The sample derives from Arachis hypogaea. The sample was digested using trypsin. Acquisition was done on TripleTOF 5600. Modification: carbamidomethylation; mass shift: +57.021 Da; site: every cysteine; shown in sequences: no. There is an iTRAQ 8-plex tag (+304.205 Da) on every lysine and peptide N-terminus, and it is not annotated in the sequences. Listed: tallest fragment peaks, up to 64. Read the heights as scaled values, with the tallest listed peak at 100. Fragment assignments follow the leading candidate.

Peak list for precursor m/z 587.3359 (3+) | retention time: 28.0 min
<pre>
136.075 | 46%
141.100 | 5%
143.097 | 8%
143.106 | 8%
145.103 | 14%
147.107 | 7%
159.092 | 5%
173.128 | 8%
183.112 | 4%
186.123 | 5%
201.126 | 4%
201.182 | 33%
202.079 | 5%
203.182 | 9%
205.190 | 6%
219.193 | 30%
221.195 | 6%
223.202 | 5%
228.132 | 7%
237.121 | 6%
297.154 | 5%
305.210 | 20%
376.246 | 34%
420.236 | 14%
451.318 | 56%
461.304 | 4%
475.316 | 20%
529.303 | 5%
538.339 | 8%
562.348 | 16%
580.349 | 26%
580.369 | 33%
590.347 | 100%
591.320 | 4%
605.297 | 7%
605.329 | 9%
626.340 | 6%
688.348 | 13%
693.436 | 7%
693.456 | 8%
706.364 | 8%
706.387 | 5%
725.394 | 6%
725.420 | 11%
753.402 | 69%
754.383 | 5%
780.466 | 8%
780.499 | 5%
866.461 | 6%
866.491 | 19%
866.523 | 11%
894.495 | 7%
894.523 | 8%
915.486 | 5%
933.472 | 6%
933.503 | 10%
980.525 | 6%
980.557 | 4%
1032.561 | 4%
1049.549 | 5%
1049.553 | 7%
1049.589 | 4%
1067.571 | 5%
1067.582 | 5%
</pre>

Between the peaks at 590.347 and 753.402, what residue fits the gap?
The gap comes to 163.055. The residue that fits is tyrosine (Y), residue mass 163.063.

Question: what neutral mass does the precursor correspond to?
Using (m/z − 1.00728) × 3, the mass is 1758.986 Da.

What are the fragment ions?
451.318 [y1 +K], 580.369 [y2 +E], 693.436 [y3 +L], 780.466 [y4 +S], 894.523 [y5 +N], 376.246 [b1 +A], 475.316 [b2 +V], 590.347 [b3 +D], 753.402 [b4 +Y], 866.491 [b5 +L], 980.525 [b6 +N], 1067.571 [b7 +S], 1049.553 [b7-H2O], 562.348 [a3], 228.132 [internal LN], 136.075 [Y immonium], 305.210 [tag ion]

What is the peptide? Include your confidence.
1) AVDYLNSLEK (confident)